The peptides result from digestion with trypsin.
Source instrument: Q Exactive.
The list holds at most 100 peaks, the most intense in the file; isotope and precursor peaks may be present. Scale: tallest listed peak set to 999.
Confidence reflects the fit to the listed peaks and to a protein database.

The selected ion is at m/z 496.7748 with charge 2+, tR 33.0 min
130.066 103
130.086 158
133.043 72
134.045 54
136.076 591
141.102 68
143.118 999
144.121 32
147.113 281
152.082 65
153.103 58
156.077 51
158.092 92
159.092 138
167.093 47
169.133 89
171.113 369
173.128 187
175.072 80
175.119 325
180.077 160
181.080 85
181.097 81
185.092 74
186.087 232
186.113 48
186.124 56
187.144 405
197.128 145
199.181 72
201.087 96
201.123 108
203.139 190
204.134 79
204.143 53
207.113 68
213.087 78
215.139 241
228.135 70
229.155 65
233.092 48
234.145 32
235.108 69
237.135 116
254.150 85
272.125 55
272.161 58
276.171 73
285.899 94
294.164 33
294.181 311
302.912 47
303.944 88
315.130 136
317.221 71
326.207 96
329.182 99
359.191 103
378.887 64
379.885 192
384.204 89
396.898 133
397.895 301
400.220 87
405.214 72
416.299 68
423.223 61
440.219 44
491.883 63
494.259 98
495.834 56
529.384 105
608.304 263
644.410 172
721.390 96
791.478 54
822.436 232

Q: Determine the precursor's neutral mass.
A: 991.535 Da, i.e. (m/z − 1.00728) × 2.

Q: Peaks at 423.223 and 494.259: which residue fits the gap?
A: The gap comes to 71.036. The residue that fits is alanine (A), residue mass 71.037.

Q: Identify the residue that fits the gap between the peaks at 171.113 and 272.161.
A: Observed difference: 101.048. Matching residue: threonine (T). Residue mass: 101.048.

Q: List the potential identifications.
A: AVTINAEFK
Posterior probability: 99%
Close rivals: nothing close

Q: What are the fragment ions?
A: 143.12 [a2+]; 171.11 [b2+]; 294.18 [y2+]; 147.11 [y1+]; 608.30 [y5+]; 822.44 [y7+]; 130.09 [y1-NH3+]; 315.13 [internal NAE]; 329.18 [internal TIN]; 494.26 [y4+]; 721.39 [y6+]; 400.22 [internal TINA]; 254.15 [b3-H2O+]; 276.17 [y2-H2O+]; 405.21 [y3-H2O+]; 423.22 [y3+]; 272.16 [b3+]; 153.10 [b2-H2O+]; 144.12 [a2+ isotope]
Likely co-fragmented peptide: DSFDIIKR [z=2] - 175.12 [y1+]; 416.30 [y3+]; 529.38 [y4+]; 644.41 [y5+]; 791.48 [y6+]